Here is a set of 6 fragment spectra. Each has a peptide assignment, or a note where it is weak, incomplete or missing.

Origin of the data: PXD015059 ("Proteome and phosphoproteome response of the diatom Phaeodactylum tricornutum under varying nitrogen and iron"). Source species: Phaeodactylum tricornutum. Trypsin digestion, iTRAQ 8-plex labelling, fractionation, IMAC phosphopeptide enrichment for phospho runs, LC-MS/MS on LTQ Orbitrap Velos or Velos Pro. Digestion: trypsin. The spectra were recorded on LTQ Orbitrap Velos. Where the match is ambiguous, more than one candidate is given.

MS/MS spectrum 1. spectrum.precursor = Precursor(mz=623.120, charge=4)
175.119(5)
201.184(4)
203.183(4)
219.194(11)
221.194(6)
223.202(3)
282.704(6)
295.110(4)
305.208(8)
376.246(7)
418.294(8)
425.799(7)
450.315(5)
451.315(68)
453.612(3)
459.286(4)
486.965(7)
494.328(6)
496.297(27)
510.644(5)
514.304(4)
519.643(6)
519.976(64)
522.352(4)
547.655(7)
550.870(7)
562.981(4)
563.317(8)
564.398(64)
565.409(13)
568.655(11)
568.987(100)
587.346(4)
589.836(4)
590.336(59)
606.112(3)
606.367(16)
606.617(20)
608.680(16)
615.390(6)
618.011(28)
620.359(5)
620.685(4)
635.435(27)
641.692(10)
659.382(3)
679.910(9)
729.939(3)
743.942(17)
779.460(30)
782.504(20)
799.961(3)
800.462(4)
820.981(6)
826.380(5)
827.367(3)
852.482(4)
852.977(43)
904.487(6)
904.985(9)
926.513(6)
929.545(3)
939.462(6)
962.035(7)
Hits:
- [+304.2054]-LK[+304.2054]HLEEQAM[+15.9949]FALK[+304.2054] via the M+3 peak: 99%
Cleavages seen: 12 of 12
Protein: Uncharacterized protein (PTTT1_LOCUS42986, A0A8J9TBC5)
Location: 61-73
Taxon: Phaeodactylum tricornutum
Fragment annotation:
m/z 282.704: y2 2+
m/z 295.110: int(M[+15.9949]F)
m/z 418.294: b1
m/z 425.799: b2 2+
m/z 451.315: y1
m/z 453.612: b6 3+
m/z 494.328: b3 2+
m/z 496.297: b7 3+
m/z 519.976: b8 3+
m/z 550.870: b4 2+
m/z 564.398: y2
m/z 568.987: b9 3+
m/z 606.367: p-CH4SO 4+
m/z 606.617: p-CH4SO 4+ isotope
m/z 615.390: b5 2+
m/z 618.011: b10 3+
m/z 635.435: y3
m/z 641.692: b11 3+
m/z 679.910: b6 2+
m/z 743.942: b7 2+
m/z 779.460: b8 2+
m/z 782.504: y4
m/z 852.977: b9 2+
m/z 926.513: b10 2+
m/z 929.545: y5
m/z 962.035: b11 2+

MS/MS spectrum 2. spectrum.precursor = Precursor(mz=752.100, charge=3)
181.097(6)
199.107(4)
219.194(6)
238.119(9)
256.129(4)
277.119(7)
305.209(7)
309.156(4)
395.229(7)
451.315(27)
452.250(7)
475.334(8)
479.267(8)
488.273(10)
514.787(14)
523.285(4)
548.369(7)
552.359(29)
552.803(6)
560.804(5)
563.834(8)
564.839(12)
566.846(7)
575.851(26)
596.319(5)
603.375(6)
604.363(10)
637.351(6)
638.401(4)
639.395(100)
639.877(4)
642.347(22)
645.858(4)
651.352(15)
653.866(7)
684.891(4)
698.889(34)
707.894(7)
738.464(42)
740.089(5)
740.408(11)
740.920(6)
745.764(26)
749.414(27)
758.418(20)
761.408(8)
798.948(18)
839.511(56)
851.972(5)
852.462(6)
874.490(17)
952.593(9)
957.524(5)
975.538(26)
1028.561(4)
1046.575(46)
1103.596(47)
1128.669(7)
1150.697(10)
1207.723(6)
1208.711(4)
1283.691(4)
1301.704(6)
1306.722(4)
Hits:
- [+304.2054]-NLNDLTAGPTLTVSTK[+304.2054] via the M+1 peak: 99%
Cleavages seen: 11 of 15
Protein: Aldehyde dehydrogenase (PHATRDRAFT_31906, B7FPN7)
Location: 362-377
Taxon: Phaeodactylum tricornutum
Fragment annotation:
m/z 181.097: int(PT-H2O)
m/z 199.107: int(PT)
m/z 238.119: int(GPT-H2O)
m/z 256.129: int(GPT)
m/z 305.209: cleaved tag
m/z 451.315: y1
m/z 552.359: y2
m/z 566.846: y8-H2O 2+
m/z 575.851: y8 2+
m/z 604.363: y9 2+
m/z 639.395: y3
m/z 639.877: y10 2+
m/z 738.464: y4
m/z 745.764: p-H2O 3+
m/z 761.408: b4
m/z 839.511: y5
m/z 874.490: b5
m/z 952.593: y6
m/z 957.524: b6-H2O
m/z 975.538: b6
m/z 1028.561: b7-H2O
m/z 1046.575: b7
m/z 1103.596: b8
m/z 1150.697: y8
m/z 1207.723: y9
m/z 1283.691: b10-H2O
m/z 1301.704: b10

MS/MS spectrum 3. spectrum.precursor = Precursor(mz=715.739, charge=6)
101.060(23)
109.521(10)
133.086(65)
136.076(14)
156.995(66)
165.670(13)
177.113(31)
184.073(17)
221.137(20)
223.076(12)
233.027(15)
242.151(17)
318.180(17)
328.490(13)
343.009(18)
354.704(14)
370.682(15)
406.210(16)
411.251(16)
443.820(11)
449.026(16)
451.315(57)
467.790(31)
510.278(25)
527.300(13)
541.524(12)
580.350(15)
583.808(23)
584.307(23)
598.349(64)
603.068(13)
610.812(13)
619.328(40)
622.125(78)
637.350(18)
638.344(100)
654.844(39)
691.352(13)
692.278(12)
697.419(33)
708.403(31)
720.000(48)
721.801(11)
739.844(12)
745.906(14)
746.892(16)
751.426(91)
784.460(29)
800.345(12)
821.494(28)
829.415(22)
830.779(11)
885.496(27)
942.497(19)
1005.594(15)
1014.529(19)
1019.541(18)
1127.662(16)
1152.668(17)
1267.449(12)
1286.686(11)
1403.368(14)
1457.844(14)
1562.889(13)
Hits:
- [+304.2054]-FADIPNGFAALSAIPQAGLIQIIAFIGFLETSVM[+15.9949]K[+304.2054] via the M+1 peak: 80%
Fragment annotation:
m/z 242.151: int(AGL)
m/z 318.180: int(FIG)
m/z 451.315: y1
m/z 598.349: y2
m/z 638.344: b3
m/z 697.419: y3
m/z 751.426: b4
m/z 821.494: y5-CH4SO
m/z 885.496: y5
m/z 1014.529: y6
m/z 1019.541: b7

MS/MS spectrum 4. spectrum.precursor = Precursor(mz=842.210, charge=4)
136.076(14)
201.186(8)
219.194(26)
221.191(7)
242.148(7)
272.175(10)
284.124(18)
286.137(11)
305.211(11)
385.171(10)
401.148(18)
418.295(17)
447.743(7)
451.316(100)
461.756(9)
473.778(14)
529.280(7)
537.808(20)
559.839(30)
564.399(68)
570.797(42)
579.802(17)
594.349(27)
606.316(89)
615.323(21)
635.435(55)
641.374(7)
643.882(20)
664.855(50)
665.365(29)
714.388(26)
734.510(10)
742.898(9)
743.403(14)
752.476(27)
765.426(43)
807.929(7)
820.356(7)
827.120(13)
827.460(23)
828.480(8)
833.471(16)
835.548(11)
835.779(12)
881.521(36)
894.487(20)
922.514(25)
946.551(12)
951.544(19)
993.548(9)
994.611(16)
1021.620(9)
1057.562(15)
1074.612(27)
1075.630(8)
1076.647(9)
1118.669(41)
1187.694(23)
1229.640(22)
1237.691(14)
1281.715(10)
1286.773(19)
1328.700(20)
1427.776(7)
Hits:
- [+304.2054]-IM[+15.9949]TDLYTAVVGELIEDYPGETVAIK[+304.2054] via the M+1 peak: 99%
Cleavages seen: 14 of 24
Protein: polyribonucleotide nucleotidyltransferase (PHATRDRAFT_20608, B7G0I4)
Location: 345-369
Taxon: Phaeodactylum tricornutum
Fragment annotation:
m/z 136.076: immonium Y
m/z 284.124: int(PGE)
m/z 286.137: int(VGE)
m/z 305.211: cleaved tag
m/z 385.171: int(PGET)
m/z 418.295: b1
m/z 451.316: y1
m/z 559.839: y8 2+
m/z 564.399: y2
m/z 635.435: y3
m/z 641.374: y9 2+
m/z 734.510: y4
m/z 835.548: y5
m/z 894.487: b5
m/z 993.548: b6-CH4SO
m/z 1021.620: y7
m/z 1057.562: b6
m/z 1118.669: y8
m/z 1229.640: b8
m/z 1281.715: y9
m/z 1328.700: b9
m/z 1427.776: b10

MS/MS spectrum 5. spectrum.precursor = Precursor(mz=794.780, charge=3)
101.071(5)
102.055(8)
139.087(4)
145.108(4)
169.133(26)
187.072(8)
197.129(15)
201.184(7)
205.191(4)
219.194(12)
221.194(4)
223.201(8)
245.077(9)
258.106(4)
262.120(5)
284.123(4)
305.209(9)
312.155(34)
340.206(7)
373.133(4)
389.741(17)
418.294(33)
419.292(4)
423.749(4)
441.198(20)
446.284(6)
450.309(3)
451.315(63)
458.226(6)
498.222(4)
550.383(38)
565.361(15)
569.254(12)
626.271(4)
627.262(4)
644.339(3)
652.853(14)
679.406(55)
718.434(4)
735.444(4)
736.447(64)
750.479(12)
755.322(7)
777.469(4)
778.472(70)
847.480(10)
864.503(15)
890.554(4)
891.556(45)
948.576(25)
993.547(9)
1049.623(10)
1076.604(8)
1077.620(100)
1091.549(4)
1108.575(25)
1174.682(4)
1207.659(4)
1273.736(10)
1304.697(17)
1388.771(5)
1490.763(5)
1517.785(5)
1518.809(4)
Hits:
- [+304.2054]-IFNVIGEPVDEQGEVK[+304.2054] via the M+1 peak: 99%
Cleavages seen: 14 of 15
Protein: ATP synthase subunit beta, chloroplastic (atpB, A0T0D2)
Location: 94-109
Taxon: Phaeodactylum tricornutum
Fragment annotation:
m/z 101.071: immonium Q
m/z 102.055: immonium E
m/z 169.133: int(PV-CO)
m/z 187.072: int(GE)
m/z 197.129: int(PV)
m/z 245.077: int(DE)
m/z 258.106: int(EQ)
m/z 284.123: int(GEP)
m/z 305.209: cleaved tag
m/z 312.155: int(PVD)
m/z 373.133: int(DEQ)
m/z 418.294: b1
m/z 423.749: y5-H2O 2+
m/z 441.198: int(EPVD)
m/z 451.315: y1
m/z 550.383: y2
m/z 565.361: b2
m/z 569.254: int(PVDEQ)
m/z 626.271: int(PVDEQG)
m/z 644.339: y9-NH3 2+
m/z 652.853: y9 2+
m/z 679.406: b3
m/z 718.434: y4-H2O
m/z 736.447: y4
m/z 750.479: a4
m/z 778.472: b4
m/z 847.480: y5-NH3
m/z 864.503: y5
m/z 891.556: b5
m/z 948.576: b6
m/z 993.547: y6
m/z 1049.623: a7
m/z 1077.620: b7
m/z 1091.549: y7-NH3
m/z 1108.575: y7
m/z 1174.682: b8
m/z 1273.736: b9
m/z 1304.697: y9
m/z 1388.771: b10
m/z 1490.763: y11

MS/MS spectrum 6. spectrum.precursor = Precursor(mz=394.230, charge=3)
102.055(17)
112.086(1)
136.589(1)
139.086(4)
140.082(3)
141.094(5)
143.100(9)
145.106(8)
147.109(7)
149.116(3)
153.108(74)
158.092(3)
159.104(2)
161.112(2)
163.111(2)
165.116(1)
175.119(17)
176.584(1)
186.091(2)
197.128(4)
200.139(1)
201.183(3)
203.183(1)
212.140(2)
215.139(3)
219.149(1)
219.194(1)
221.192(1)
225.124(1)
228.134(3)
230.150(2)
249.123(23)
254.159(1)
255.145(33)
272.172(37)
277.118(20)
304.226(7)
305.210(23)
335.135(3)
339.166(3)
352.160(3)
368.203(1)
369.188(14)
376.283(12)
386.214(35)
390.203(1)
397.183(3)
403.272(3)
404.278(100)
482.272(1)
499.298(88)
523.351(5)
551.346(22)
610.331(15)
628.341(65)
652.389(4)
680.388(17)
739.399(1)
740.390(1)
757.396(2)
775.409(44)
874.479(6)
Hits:
- [+304.2054]-VFELNPR via the M+2 peak: 99%
Cleavages seen: 6 of 6
Protein: Heat shock protein 90 (PTTT1_LOCUS36965, A0A8J9SS28)
Location: 654-660
Taxon: Phaeodactylum tricornutum
Fragment annotation:
m/z 102.055: immonium E
m/z 112.086: immonium R-NH3
m/z 136.589: y2 2+
m/z 158.092: y1-NH3
m/z 175.119: y1
m/z 200.139: int(LN-CO)
m/z 228.134: int(LN)
m/z 249.123: int(FE-CO)
m/z 254.159: y2-H2O
m/z 255.145: y2-NH3
m/z 272.172: y2
m/z 277.118: int(FE)
m/z 305.210: cleaved tag
m/z 368.203: y3-H2O
m/z 369.188: y3-NH3
m/z 376.283: a1
m/z 386.214: y3
m/z 390.203: int(FEL)
m/z 404.278: b1
m/z 482.272: y4-NH3
m/z 499.298: y4
m/z 523.351: a2
m/z 551.346: b2
m/z 610.331: y5-H2O
m/z 628.341: y5
m/z 652.389: a3
m/z 680.388: b3
m/z 757.396: y6-H2O
m/z 775.409: y6